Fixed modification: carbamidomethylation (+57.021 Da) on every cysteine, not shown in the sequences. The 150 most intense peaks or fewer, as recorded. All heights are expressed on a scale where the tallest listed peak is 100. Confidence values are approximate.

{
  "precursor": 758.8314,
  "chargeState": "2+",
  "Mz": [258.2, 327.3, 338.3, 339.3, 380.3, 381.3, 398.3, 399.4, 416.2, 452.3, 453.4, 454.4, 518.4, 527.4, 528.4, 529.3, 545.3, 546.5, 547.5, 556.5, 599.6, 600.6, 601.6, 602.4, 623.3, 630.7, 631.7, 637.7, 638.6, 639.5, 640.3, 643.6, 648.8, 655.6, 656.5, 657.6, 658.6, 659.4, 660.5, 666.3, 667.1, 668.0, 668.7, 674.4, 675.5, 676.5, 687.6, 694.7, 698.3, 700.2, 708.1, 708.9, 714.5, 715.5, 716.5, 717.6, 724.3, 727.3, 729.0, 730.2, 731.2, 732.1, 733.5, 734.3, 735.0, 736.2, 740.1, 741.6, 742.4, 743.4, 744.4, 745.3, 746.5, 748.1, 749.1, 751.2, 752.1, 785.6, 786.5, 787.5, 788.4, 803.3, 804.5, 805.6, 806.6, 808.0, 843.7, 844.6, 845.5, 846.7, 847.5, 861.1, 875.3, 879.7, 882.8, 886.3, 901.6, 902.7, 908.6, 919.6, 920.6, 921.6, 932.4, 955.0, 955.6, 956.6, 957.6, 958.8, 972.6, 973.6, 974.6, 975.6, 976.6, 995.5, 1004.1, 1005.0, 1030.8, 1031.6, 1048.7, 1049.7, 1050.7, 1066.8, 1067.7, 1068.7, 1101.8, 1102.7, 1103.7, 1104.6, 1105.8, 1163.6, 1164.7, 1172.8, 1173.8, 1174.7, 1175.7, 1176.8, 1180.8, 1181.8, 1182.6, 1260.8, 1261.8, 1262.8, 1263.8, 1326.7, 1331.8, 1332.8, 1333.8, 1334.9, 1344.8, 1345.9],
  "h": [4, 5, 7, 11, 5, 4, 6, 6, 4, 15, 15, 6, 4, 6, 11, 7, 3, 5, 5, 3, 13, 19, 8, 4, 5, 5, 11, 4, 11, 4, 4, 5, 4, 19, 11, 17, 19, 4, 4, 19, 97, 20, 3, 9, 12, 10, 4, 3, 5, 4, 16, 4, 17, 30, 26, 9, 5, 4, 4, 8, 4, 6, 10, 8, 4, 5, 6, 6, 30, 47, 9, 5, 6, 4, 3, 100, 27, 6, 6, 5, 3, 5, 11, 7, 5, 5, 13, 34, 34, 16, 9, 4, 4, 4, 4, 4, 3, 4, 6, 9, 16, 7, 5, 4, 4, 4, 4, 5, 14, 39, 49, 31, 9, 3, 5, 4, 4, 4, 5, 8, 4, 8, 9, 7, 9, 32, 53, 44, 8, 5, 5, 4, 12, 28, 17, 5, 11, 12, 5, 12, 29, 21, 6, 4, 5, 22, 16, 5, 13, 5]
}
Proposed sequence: SVASAEEEDFNYR
Est. probability: 90%
Formula: C64H93N17O26
Precursor mass error: +0.3 ppm
Matched intensity: 7%
Observed mass: 1515.648 Da
Stretches of unproven order: V2-A3, S4-A5, D9-F10, Y12-R13
Fragment annotation: b(3)+ = 258.2, b(4)-H2O+ = 327.3, y(2)+ = 338.3, b(5)-H2O+ = 398.3, b(5)+ = 416.2, y(3)+ = 452.3, b(6)+ = 545.3, b(7)+ = 674.4, y(5)+ = 714.5, y(12)++ = 715.5, b(8)+ = 803.3, y(7)+ = 972.6

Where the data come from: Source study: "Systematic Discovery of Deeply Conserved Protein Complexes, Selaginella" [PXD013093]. This one is from Selaginella moellendorffii. Sample conditions: run type: fraction series; material: green tissue; extract: native protein extract, size exclusion chromatography; fraction: SEC fraction 30. The proteins underwent trypsin digestion. These spectra were measured on Orbitrap Fusion Lumos. Expect fragment mass errors of up to 0.5 m/z.